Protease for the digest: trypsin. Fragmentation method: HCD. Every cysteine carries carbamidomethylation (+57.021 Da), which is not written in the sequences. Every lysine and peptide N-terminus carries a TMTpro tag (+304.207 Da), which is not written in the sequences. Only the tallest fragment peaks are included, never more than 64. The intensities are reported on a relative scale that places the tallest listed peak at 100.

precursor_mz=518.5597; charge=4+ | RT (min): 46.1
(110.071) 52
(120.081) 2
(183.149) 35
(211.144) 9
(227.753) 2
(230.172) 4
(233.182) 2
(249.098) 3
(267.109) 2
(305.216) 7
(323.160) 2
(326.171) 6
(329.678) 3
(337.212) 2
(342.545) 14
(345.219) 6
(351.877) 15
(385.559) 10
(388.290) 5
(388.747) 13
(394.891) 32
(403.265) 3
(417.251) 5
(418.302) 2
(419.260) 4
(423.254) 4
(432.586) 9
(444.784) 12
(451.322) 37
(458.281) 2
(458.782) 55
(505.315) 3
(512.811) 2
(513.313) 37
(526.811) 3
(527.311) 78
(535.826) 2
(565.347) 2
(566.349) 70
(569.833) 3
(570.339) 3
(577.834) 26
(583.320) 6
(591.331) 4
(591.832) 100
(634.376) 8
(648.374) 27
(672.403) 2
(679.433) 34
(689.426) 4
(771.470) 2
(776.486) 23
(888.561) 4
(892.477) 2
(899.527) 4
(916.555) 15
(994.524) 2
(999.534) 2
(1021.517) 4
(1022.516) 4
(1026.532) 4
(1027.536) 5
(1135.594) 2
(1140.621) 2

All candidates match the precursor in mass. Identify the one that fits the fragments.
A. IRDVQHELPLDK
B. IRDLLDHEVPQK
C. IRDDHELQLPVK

A

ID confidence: very high, 99%
Marked peaks: b7++ at 591.83 | b6++ at 527.31 | y2 at 566.35 | b5++ at 458.78 | imm H at 110.07 | y1 at 451.32 | int(LP-CO) at 183.15 | y3 at 679.43 | b7+++ at 394.89 | b8++ at 648.37 | y4 at 776.49 | b6+++ at 351.88 | b5 at 916.56 | y4++ at 388.75 | b8+++ at 432.59 | int(LP) at 211.14 | whole tag at 305.22 | b3++ at 345.22 | b7-NH3++ at 583.32 | int(PLD) at 326.17 | b3 at 689.43 | b5-NH3 at 899.53 | a5 at 888.56 | int(HE-H2O) at 249.10 | b1 at 418.30 | int(HE) at 267.11 | b3-NH3 at 672.40 | b4-NH3 at 771.47